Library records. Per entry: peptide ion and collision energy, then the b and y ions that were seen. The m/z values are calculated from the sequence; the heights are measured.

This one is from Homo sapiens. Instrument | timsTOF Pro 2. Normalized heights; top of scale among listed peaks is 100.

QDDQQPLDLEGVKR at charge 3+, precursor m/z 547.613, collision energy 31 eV
303.214   64% = y2
359.120   59% = b3
459.304   36% = y4
487.178   37% = b4
513.801   100% = y9++
588.346   43% = y5
615.237   39% = b5
701.430   40% = y6
756.886   25% = y13++
816.457   58% = y7
929.541   32% = y8
940.401   7% = b8
1026.594   26% = y9

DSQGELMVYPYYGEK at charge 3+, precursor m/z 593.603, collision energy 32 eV
333.177   40% = y3
378.682   66% = y6++
388.146   49% = b4
460.213   43% = y7++
496.240   38% = y4
517.189   52% = b5
630.273   26% = b6
659.304   45% = y5
756.356   100% = y6
761.313   79% = b7
832.387   8% = y14++
860.382   17% = b8
919.420   31% = y7
1018.488   18% = y8

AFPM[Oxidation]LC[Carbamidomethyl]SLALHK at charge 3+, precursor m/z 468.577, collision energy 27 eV
316.166   57% = b3
397.256   48% = y3
468.293   4% = y4
581.377   30% = y5
593.310   100% = y10++
629.310   49% = b11++
668.409   21% = y6
828.440   21% = y7
941.524   41% = y8

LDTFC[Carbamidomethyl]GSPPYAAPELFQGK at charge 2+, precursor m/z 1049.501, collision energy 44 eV
330.166   83% = b3
477.234   36% = b4
479.261   100% = y4
592.345   5% = y5
637.265   71% = b5
781.319   74% = b7
818.441   94% = y7
889.478   34% = y8
960.515   35% = y9
1209.525   39% = b11
1220.631   15% = y11
1280.562   45% = b12
1317.684   51% = y12
1404.716   33% = y13

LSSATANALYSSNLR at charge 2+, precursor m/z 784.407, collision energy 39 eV
288.155   61% = b3
402.246   43% = y3
460.240   40% = b5
489.278   50% = y4
531.277   33% = b6
576.310   100% = y5
645.320   34% = b7
716.357   31% = b8
739.373   43% = y6
829.441   28% = b9
852.457   88% = y7
923.495   88% = y8
992.505   89% = b10
1037.537   34% = y9
1108.575   69% = y10
1209.622   27% = y11
1280.659   32% = y12
1367.691   31% = y13

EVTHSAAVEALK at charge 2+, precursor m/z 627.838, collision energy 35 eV
460.277   100% = y4
467.225   63% = b4
554.257   59% = b5
701.419   67% = y7
788.451   85% = y8

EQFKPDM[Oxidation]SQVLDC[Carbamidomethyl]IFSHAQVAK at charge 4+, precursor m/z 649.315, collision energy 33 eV
218.150   76% = y2
444.240   83% = y8++
500.782   80% = y9++
516.314   74% = y5
580.798   36% = y10++
638.311   100% = y11++
694.853   65% = y12++
740.405   67% = y7
744.387   61% = y13++
887.473   38% = y8
892.387   62% = b7
1000.557   47% = y9
1031.490   63% = y18++
1275.615   47% = y11

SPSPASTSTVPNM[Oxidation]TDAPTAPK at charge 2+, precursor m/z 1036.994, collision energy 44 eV
527.246   43% = b6
584.340   62% = y6
628.294   100% = b7
715.326   60% = b8
800.415   55% = y8
915.442   53% = b10
1158.546   39% = y11
1257.614   31% = y12
1445.694   51% = y14